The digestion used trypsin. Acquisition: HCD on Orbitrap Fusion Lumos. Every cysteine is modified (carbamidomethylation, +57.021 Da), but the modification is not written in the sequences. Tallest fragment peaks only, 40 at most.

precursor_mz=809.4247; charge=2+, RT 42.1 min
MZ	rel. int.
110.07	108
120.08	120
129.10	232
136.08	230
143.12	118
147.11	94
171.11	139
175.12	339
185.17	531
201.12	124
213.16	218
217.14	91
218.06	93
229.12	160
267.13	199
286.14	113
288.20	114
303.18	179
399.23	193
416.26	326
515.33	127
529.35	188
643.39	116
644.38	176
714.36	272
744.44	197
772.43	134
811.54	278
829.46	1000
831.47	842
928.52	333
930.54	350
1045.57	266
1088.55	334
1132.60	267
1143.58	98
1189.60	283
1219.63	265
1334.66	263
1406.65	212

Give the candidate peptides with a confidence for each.
LGIDSSDVSTQVIQR 99%

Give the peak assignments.
143.12 = a2, 171.11 = b2, 175.12 = y1, 185.17 = int. VI-28, 201.12 = int. ID-28, 213.16 = int. VI, 229.12 = int. ID, 286.14 = int. GID, 303.18 = y2, 399.23 = b4, 416.26 = y3, 515.33 = y4, 643.39 = y5, 744.44 = y6, 831.47 = y7, 930.54 = y8, 1045.57 = y9, 1132.60 = y10, 1219.63 = y11, 1334.66 = y12

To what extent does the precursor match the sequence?
The calculated m/z is 809.4258, so the error is -1.3 ppm.

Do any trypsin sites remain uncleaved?
Zero.